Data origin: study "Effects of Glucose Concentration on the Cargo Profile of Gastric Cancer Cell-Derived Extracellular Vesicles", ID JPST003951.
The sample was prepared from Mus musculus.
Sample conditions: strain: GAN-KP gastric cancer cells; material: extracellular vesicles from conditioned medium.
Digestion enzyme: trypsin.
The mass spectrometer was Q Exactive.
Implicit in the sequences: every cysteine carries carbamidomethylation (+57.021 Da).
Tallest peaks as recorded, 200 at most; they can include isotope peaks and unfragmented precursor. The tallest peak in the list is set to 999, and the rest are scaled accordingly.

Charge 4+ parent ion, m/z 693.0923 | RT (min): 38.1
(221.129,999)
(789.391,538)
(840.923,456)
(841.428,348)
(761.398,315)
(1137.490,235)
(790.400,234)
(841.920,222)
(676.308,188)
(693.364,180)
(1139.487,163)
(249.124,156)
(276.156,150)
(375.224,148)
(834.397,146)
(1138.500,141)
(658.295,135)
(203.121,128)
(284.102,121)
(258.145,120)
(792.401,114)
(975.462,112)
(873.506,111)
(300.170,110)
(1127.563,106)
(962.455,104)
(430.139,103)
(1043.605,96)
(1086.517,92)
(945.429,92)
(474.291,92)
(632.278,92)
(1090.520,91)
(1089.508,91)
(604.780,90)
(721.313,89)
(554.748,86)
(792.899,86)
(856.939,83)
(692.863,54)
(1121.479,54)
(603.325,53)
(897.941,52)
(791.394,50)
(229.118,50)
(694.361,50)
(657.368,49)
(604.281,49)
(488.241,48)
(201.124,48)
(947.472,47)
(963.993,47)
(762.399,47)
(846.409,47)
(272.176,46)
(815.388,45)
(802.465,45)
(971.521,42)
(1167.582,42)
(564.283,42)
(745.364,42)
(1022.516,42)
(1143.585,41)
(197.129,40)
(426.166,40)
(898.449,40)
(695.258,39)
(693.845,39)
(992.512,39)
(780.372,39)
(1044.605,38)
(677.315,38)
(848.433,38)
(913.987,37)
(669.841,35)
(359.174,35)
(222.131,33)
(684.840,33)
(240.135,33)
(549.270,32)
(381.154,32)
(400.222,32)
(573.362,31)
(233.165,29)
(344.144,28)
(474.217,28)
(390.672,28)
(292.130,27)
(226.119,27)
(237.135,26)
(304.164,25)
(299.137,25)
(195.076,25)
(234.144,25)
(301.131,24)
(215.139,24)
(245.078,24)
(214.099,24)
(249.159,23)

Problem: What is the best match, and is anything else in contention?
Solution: MRGETTLWNPGCDHAGIATQVVVEK (prob. 99%)

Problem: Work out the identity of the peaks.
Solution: y2 = 276.156; y3 = 375.224; y4 = 474.291; y5 = 573.362; y7 = 802.465; y8 = 873.506; y10 = 1043.605; y15++ = 792.401; y16++ = 840.923; y17++ = 897.941; b4 = 474.217; b6 = 676.308; b7 = 789.391; b8 = 975.462; b8++ = 488.241; b9 = 1089.508; y2-H2O = 258.145; b6-H2O = 658.295; a7 = 761.398; a8 = 947.472; internal DHAG = 381.154; internal ATQV = 400.222; internal PGCD = 430.139; b6 iso1 = 677.315; a7 iso1 = 762.399; b7 iso1 = 790.400; y15++ iso1 = 792.899; y16++ iso1 = 841.428; y17++ iso1 = 898.449; y10 iso1 = 1044.605; b9 iso1 = 1090.520

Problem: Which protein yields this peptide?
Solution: Valine--tRNA ligase (Vars1, Q9Z1Q9), residues 369 to 393.

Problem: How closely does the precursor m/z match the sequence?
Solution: The calculated value is m/z 693.0916, and the resulting error is +1.0 ppm.